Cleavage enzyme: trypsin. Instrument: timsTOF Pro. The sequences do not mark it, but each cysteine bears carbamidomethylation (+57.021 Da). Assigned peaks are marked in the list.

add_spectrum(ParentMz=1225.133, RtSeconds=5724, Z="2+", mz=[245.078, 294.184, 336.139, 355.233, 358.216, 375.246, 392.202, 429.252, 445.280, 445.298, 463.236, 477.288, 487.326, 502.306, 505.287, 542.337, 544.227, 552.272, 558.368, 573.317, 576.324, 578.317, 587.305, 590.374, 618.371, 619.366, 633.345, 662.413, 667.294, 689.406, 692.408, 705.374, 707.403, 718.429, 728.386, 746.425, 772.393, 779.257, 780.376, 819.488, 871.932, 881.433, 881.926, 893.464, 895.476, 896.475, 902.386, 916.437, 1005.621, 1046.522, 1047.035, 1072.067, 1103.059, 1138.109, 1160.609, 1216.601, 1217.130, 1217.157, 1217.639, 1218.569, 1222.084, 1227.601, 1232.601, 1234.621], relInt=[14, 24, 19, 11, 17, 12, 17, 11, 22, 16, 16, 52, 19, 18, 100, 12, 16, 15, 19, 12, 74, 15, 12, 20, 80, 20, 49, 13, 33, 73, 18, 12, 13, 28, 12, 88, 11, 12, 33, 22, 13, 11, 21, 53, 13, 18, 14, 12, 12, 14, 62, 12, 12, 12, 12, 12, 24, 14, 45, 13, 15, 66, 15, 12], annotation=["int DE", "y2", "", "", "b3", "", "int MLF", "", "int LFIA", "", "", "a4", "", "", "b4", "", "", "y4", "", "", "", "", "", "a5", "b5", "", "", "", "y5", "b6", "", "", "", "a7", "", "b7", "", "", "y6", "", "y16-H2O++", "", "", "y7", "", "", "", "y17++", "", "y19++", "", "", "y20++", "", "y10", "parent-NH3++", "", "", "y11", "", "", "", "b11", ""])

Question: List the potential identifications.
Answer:
* IMLFIAGPCTQGPGIIIDEEFK (prob. 99%)